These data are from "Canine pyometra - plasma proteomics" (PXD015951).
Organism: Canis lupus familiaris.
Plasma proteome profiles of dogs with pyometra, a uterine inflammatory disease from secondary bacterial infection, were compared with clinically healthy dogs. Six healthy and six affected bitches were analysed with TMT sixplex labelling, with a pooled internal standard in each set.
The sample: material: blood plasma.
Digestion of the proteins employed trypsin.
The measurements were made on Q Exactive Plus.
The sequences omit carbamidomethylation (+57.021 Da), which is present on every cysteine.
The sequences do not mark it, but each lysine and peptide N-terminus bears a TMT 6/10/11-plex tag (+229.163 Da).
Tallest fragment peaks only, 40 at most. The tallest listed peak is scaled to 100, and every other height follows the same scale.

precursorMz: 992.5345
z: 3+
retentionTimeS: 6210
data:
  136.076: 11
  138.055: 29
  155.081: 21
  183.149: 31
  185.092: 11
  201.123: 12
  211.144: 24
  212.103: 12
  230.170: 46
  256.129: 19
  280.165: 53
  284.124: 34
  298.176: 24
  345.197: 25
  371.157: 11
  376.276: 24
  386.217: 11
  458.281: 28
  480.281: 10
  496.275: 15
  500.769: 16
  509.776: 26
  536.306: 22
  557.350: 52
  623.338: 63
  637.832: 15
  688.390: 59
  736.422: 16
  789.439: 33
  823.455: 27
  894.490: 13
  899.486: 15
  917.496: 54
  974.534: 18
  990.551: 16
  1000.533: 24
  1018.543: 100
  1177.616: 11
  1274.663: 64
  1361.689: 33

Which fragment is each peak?
| m/z | ion |
|---|---|
| 1018.543 | b7 |
| 1274.663 | y10 |
| 623.338 | y3 |
| 688.390 | b4 |
| 917.496 | b6 |
| 280.165 | internal-PLS-H2O |
| 557.350 | b3 |
| 230.170 | intact tag |
| 284.124 | internal-PGE |
| 1361.689 | y11 |
| 789.439 | b5 |
| 183.149 | internal-PL-CO |
| 458.281 | b2 |
| 823.455 | y5 |
| 345.197 | b1 |
| 376.276 | y1 |
| 1000.533 | b7-H2O |
| 298.176 | internal-PLS |
| 211.144 | internal-PL |
| 536.306 | y2 |
| 155.081 | internal-PG |
| 256.129 | internal-PAS |
| 990.551 | a7 |
| 736.422 | y4 |
| 496.275 | y7++ |
| 899.486 | b6-H2O |
| 637.832 | y10++ |
| 894.490 | y6 |
| 201.123 | internal-LS |
| 185.092 | internal-SP |
| 371.157 | internal-SPGE |
| 1177.616 | y9 |

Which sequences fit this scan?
{"DIVMTQTPLSLSVSPGEPASISCK": 0.99}

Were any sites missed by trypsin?
No.

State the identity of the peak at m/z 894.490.
The peak at m/z 894.490 is assigned to y6, which represents the last 6 residues (ASISCK), charge 1+.

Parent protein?
Ig-like domain-containing protein (A0A8C0SNT6), residues 1 to 24 (not unique: other genes encoding it, 2).

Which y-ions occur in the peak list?
y1, y2, y3, y4, y5, y6, y7, y9, y10 and y11.